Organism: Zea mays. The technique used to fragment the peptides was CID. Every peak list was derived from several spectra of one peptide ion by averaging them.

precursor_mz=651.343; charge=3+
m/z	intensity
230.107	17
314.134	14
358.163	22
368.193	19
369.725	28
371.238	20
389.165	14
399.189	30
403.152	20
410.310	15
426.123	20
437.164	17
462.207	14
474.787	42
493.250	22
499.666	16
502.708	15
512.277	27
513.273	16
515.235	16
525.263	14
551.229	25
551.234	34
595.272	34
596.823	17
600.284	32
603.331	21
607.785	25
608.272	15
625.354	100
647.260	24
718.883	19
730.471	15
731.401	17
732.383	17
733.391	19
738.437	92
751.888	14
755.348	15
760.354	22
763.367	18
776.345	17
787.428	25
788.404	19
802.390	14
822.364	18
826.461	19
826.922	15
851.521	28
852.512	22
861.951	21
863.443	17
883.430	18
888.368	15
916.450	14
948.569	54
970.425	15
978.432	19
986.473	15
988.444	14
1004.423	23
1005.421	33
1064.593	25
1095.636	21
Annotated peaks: 230.107 is b2, 369.725 is y6++, 399.189 is y3, 403.152 is internal-C[Carbamidomethyl]EL, 474.787 is y8++, 502.708 is b8++, 512.277 is y4, 513.273 is y4 isotope, 551.234 is b9++, 596.823 is y10++, 607.785 is b10++, 625.354 is y5, 647.260 is b5, 738.437 is y6, 760.354 is b6, 851.521 is y7, 852.512 is y7 isotope, 861.951 is y14++, 948.569 is y8, 1004.423 is b8
Sequence: TQKC[Carbamidomethyl]ELEDPLILIHDK
Reliability: secure, 99%
Not ruled out: none found
Modifications: carbamidomethylation on C4 | Elemental formula: C85H142N22O28S | Calculated mass: 1951.0085 Da | Matched intensity: 45% | Stretches of unproven order: T1-Q2, K3-E5, E7-D8, H14-K16